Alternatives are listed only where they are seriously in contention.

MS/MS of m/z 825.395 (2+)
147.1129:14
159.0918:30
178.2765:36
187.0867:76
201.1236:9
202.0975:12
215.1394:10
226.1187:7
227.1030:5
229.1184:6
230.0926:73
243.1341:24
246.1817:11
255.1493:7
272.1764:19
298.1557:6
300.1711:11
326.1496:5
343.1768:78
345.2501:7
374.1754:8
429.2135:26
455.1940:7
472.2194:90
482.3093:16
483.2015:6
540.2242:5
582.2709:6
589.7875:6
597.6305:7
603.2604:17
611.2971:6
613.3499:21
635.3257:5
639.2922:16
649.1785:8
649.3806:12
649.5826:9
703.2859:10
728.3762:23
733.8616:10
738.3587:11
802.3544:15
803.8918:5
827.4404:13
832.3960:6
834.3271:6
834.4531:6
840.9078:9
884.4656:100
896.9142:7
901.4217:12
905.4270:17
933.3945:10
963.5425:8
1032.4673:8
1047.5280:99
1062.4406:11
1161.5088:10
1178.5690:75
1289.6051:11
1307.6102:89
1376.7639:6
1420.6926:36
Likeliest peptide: [Carbamyl]-WLEMYGVDMHVVK (prob. 0.80)
Precursor neutral mass: 1648.775 Da
Annotated peaks: y1 147.11, imm(W) 159.09, a1 202.10, internal-LE-CO 215.14, b1 230.09, internal-LE 243.13, y2 246.18, b2 343.18, y3 345.25, internal-LEM 374.18, b3 472.22, y4 482.31, internal-VDMH 483.20, y10^2+ 589.79, b4 603.26, y5 613.35, y6 728.38, y7 827.44, y8 884.47, y9 1047.53, y10 1178.57, y11-H2O 1289.61, y11 1307.61, y12 1420.69

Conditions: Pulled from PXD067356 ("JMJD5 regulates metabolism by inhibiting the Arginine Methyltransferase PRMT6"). Species in the dataset: Homo sapiens and Mus musculus. Proteins were digested with trypsin. How were the spectra acquired? On Orbitrap Fusion Lumos, using HCD.